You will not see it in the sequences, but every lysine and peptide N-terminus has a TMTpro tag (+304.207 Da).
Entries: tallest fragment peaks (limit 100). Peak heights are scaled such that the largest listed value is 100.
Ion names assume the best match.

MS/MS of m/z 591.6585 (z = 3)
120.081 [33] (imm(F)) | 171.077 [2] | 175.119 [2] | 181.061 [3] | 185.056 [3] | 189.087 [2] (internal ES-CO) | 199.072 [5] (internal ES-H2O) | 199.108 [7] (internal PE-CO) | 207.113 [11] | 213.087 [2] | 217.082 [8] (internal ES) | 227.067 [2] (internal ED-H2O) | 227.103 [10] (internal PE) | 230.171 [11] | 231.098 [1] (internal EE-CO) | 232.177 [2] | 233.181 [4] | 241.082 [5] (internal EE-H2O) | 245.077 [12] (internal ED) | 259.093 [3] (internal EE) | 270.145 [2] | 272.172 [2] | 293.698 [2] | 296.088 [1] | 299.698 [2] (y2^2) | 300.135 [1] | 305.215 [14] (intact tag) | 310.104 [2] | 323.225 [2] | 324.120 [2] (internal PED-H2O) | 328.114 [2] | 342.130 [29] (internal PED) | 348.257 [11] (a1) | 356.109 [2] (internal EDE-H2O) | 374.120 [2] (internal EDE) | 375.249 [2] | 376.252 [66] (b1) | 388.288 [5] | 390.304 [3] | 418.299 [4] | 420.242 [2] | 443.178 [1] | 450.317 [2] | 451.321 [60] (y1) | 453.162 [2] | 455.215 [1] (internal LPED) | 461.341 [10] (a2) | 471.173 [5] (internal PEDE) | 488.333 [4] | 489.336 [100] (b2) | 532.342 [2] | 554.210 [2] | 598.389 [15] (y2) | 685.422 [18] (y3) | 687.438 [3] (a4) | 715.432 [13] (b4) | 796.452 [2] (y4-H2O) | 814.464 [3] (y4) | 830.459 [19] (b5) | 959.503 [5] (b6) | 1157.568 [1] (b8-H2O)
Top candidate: ALPEDEESFK, near certain
Mods: only the fixed ones
Molecular formula: C67[13C]14H127N13[15N]4O26
Calculated monoisotopic mass: 1771.9489 Da
Error: +2.7 ppm
Intensity explained: 85%
Bonds covered: 8 of 9
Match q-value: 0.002
Taxon: Rattus norvegicus

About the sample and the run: Species: Rattus norvegicus. The sample: material: whole brain. The proteins had been digested by trypsin. Fragmentation: HCD; instrument: Orbitrap Fusion.